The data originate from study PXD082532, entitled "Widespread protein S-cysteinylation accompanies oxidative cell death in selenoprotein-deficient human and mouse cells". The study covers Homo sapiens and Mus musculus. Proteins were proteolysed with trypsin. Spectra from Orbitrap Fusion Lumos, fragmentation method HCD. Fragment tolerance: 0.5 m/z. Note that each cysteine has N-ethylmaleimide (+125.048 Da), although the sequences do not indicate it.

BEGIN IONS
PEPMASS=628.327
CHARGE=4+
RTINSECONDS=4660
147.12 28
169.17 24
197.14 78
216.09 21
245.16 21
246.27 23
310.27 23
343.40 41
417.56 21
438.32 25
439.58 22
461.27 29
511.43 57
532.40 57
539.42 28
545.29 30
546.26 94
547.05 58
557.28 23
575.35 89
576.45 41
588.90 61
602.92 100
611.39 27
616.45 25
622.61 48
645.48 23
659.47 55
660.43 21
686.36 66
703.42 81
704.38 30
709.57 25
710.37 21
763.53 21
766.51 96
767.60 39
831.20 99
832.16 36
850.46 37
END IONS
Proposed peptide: (+26.02)-LGIQTDDKGHIIVDEFQNTNVK [0.85]
Theoretical neutral mass: 2509.2813 Da
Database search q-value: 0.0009
Protein: Glutathione reductase, mitochondrial (GSR, P00390)
Residues: 347-368
Organism: Homo sapiens
Precursor neutral mass: 2509.279 Da
Stretches of unproven order: L1-G2, D6-H10, V13-D14, T19-N20
Annotated peaks:
y1: 147.12
y2: 246.27
y4: 461.27
y5: 575.35
y6: 703.42
y7: 850.46
b2: 197.14
b3: 310.27
b4: 438.32
b5: 539.42
b10^2+: 546.26
b11^2+: 602.92
b12^2+: 659.47
b14^2+: 766.51
b15^2+: 831.20
y5-18: 557.28
a2: 169.17
y5 iso1: 576.45
y6 iso1: 704.38